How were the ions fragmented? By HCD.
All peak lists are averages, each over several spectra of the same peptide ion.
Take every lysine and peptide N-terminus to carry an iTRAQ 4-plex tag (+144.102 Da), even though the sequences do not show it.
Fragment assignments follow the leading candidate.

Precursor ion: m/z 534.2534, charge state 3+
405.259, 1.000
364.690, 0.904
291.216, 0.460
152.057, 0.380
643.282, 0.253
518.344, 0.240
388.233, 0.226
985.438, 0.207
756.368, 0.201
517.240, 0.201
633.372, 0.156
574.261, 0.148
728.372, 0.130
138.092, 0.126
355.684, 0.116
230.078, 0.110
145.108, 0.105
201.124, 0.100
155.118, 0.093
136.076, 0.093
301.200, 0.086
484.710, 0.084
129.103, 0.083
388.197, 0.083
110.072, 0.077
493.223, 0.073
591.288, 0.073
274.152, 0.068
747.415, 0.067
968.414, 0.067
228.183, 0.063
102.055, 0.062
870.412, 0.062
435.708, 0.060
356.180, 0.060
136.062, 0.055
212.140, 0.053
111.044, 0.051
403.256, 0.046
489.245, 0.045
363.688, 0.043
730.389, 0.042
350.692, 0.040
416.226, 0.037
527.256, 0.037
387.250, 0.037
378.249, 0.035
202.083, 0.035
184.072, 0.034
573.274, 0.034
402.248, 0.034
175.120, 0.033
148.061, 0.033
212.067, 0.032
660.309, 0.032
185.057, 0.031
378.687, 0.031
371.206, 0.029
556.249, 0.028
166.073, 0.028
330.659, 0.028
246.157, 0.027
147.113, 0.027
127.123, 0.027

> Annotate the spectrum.
102.055 immonium E; 145.108 whole tag; 202.083 internal-ND-CO; 230.078 internal-ND; 246.157 a_1; 274.152 b_1; 291.216 y_1; 387.250 y_2-H2O; 388.197 b_2; 388.233 y_2-NH3; 405.259 y_2; 489.245 a_3; 517.240 b_3; 518.344 y_3; 556.249 b_4-H2O; 574.261 b_4; 633.372 y_4; 643.282 b_5-H3PO4; 730.389 y_5-NH3; 747.415 y_5; 756.368 b_6-H3PO4; 870.412 b_7-H3PO4; 985.438 b_8-H3PO4

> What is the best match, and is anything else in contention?
ENEGS(+79.97)INDINK
Confidence: very strong
Also possible: none in contention

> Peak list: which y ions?
y1, y2, y3, y4 and y5.

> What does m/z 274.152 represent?
Assignment for m/z 274.152: b_1, i.e. the first residue (E), charge 1+.